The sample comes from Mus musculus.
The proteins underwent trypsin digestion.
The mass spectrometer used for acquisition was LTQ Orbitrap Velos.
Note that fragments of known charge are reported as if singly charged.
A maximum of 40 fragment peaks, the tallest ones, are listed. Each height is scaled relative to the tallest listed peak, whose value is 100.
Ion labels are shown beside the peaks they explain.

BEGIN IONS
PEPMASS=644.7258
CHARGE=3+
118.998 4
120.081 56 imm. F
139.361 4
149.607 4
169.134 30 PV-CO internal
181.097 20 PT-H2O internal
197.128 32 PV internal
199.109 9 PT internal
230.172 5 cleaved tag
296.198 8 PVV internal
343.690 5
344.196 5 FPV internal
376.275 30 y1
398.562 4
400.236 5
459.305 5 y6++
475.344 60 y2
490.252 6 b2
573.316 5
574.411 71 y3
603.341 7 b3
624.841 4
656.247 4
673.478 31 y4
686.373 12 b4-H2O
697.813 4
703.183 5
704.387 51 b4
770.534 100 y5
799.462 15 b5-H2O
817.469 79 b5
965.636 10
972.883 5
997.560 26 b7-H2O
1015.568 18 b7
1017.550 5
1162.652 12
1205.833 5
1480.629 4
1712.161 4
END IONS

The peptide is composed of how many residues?
Number of residues: 13.

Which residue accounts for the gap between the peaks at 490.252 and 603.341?
gap=113.089; residue=leucine or isoleucine (L/I); residue mass=113.084

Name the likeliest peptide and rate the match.
(+229.16)-EMLTLPTFPVVVK(+229.16) [secure]

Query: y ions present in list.
y1, y2, y3, y4, y5 and y6.

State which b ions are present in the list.
b2, b3, b4, b5 and b7.